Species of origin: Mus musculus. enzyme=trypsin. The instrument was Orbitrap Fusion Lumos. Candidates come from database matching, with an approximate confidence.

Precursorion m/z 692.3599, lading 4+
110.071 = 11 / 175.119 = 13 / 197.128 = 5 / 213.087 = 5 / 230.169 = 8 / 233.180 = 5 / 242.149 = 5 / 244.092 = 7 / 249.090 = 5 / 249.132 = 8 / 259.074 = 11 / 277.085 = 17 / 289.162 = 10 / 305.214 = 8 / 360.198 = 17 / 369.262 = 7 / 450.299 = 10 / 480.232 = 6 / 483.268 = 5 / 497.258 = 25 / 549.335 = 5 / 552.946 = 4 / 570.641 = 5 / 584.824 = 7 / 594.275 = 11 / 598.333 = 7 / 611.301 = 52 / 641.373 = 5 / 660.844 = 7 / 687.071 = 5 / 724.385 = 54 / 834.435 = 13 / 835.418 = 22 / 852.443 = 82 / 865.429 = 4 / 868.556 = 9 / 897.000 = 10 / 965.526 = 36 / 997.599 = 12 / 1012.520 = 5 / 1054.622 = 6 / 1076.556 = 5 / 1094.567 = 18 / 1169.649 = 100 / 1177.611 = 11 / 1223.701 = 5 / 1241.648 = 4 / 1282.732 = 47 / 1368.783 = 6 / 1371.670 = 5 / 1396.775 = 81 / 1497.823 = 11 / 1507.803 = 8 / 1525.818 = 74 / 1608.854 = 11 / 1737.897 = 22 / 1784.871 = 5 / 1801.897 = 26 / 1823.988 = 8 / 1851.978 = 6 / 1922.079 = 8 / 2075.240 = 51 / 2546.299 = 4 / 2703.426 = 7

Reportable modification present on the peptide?
Yes, the peptide carries a TMTpro tag on the N-terminus, a TMTpro tag on K1 and oxidation on M9.

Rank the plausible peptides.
{"(+304.21)-K(+304.21)MEGDLNEM(+15.99)EIQLNHANR": 0.99}

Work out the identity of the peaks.
110.071 -> H immonium; 175.119 -> y1; 242.149 -> int. IQ; 244.092 -> int. NE; 249.090 -> int. EM(+15.99)-CO; 249.132 -> y4^2; 259.074 -> int. EM(+15.99)-H2O; 277.085 -> int. EM(+15.99); 289.162 -> y2; 305.214 -> cleaved tag; 360.198 -> y3; 369.262 -> b1^2; 480.232 -> y4-NH3; 483.268 -> y8^2; 497.258 -> y4; 594.275 -> y5-NH3; 611.301 -> y5; 724.385 -> y6; 835.418 -> y7-NH3; 852.443 -> y7; 868.556 -> b2; 965.526 -> y8; 997.599 -> b3; 1054.622 -> b4; 1076.556 -> y9-H2O; 1094.567 -> y9; 1169.649 -> b5; 1177.611 -> y10-CH4SO; 1282.732 -> b6; 1368.783 -> a7; 1396.775 -> b7; 1497.823 -> a8; 1507.803 -> b8-H2O; 1525.818 -> b8; 1608.854 -> b9-CH4SO; 1737.897 -> b10-CH4SO; 1784.871 -> b10-NH3; 1801.897 -> b10

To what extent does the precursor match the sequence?
Since the calculated m/z is 692.3594, the error works out to +0.7 ppm.

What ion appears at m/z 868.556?
You are looking at b2 at m/z 868.556, which corresponds to the first 2 residues (KM), charge 1+.

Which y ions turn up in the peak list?
y1, y2, y3, y4, y5, y6, y7, y8 and y9.

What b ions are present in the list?
b1, b2, b3, b4, b5, b6, b7, b8 and b10.